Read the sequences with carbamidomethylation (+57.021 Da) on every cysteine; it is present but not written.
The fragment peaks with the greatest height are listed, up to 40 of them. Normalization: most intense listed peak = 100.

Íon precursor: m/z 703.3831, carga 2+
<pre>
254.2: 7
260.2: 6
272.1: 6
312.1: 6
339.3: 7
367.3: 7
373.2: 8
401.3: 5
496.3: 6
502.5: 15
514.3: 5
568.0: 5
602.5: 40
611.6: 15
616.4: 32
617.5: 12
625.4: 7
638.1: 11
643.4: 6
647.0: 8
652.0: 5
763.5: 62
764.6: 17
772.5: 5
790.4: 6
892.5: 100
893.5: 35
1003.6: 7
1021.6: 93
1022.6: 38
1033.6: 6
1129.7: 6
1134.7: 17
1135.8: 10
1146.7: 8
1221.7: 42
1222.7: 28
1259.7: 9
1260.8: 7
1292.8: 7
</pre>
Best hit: IASLEEFNEIIK, 0.99
PTMs: none
Precursor mass error: +1.1 ppm
Share of listed intensity explained: 97%
Source protein: Membrane protein P80 (mhp363, Q600U1)
Position in protein: 549-560
Neutral mass: 1404.752 Da
Residues the ladder does not order: N8-E9
Assigned peaks:
<pre>
254.2: 7 = b(3)-H2O
260.2: 6 = y(2)
272.1: 6 = b(3)
312.1: 6 = ?
339.3: 7 = ?
367.3: 7 = b(4)-H2O
373.2: 8 = y(3)
401.3: 5 = ?
496.3: 6 = b(5)-H2O
502.5: 15 = y(4) or y(8)-H2O²⁺
514.3: 5 = b(5)
568.0: 5 = y(9)²⁺
602.5: 40 = y(10)-H2O²⁺
611.6: 15 = y(10)²⁺
616.4: 32 = y(5)
617.5: 12 = y(5) M+1
625.4: 7 = b(6)-H2O
638.1: 11 = y(11)-H2O²⁺
643.4: 6 = b(6)
647.0: 8 = y(11)²⁺
652.0: 5 = ?
763.5: 62 = y(6)
764.6: 17 = y(6) M+1
772.5: 5 = b(7)-H2O
790.4: 6 = b(7)
892.5: 100 = y(7)
893.5: 35 = y(7) M+1
1003.6: 7 = y(8)-H2O
1021.6: 93 = y(8)
1022.6: 38 = y(8) M+1
1033.6: 6 = b(9)
1129.7: 6 = b(10)-NH3
1134.7: 17 = y(9)
1135.8: 10 = y(9) M+1
1146.7: 8 = b(10)
1221.7: 42 = y(10)
1222.7: 28 = y(10) M+1
1259.7: 9 = b(11)
1260.8: 7 = b(11) M+1
1292.8: 7 = y(11)
</pre>

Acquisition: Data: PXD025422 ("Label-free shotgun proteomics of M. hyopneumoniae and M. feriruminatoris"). Species listed for the study: Mesomycoplasma hyopneumoniae 232 and Mycoplasma feriruminatoris. Sample conditions: strain: 232; material: cells; medium: Hayflick medium without glucose with 0.5% sodium pyruvate; time: 48 h growth. Peptides were produced with trypsin as the protease. Instrument: LTQ Orbitrap Velos, CID. Fragment masses are of low resolution, good to about 0.5 m/z.